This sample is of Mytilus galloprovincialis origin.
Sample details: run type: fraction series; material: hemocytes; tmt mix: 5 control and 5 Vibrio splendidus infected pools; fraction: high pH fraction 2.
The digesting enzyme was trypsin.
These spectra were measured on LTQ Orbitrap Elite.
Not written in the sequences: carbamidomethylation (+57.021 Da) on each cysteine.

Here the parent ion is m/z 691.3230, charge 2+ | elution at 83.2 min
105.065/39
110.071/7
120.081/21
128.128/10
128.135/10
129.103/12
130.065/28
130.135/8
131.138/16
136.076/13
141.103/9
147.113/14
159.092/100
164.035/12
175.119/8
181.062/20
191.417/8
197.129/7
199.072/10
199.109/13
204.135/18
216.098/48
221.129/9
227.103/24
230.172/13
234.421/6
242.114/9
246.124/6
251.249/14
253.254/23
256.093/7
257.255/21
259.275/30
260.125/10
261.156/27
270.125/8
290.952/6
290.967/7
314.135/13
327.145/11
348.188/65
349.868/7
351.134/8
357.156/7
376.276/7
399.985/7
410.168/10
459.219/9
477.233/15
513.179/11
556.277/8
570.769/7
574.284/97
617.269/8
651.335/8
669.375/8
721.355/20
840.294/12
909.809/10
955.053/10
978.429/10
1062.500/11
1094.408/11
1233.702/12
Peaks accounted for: 120.081 imm. F, 129.103 y1-H2O, 147.113 y1, 159.092 imm. W, 199.072 b2-NH3, 199.109 int PE-CO, 204.135 y2, 216.098 b2, 227.103 int PE, 242.114 int SAT-H2O, 260.125 int SAT, 261.156 y3, 314.135 int PES, 348.188 y4, 459.219 y5-H2O, 477.233 y5, 556.277 y6-H2O, 574.284 y6, 721.355 y7
Likeliest peptide: SQWSATFPESGGK - 99%
PTMs: none | Formula: C61H88N16O21 | Monoisotopic mass: 1380.6310 Da | Mass error: +0.3 ppm | Bonds covered: 8 of 12 | Source protein: F-actin-capping protein subunit alpha (MGAL_10B035843, A0A8B6DYJ0) | Location: 164-176 | Taxon: Mytilus galloprovincialis | Precursor neutral mass: 1380.631 Da | Residues the ladder does not order: S1-Q2, W3-T6